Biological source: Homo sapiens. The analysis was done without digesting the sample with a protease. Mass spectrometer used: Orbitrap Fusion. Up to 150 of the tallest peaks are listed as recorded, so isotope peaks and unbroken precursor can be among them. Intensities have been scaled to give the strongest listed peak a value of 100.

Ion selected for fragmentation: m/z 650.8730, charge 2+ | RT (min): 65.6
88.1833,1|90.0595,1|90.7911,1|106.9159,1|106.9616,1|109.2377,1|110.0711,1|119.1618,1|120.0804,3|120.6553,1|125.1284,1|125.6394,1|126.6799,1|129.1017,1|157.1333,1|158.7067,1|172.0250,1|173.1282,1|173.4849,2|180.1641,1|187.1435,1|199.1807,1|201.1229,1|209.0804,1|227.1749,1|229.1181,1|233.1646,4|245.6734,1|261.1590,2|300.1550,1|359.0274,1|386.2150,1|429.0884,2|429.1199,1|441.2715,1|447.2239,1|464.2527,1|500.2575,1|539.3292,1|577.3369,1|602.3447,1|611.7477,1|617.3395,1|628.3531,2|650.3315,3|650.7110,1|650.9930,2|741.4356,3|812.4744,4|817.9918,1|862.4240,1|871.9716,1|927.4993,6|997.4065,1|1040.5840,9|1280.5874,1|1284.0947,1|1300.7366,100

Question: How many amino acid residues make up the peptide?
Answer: Residue count: 11.

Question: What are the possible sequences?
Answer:
- FLLDALKNNRP [99%]

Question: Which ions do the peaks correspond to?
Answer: 1300.7366 is precursor | 1040.5840 is y9 | 927.4993 is y8 | 812.4744 is y7 | 233.1646 is a2 | 741.4356 is y6 | 120.0804 is F immonium | 261.1590 is b2 | 628.3531 is y5 | 500.2575 is y4 | 577.3369 is y10^2 | 300.1550 is internal LDA | 464.2527 is y8^2 | 386.2150 is y3

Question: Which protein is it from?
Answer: Clathrin heavy chain 2 (CLTCL1, P53675), residues 565 to 575 (shared; other genes: 1).

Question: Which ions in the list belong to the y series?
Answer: y3, y4, y5, y6, y7, y8, y9 and y10.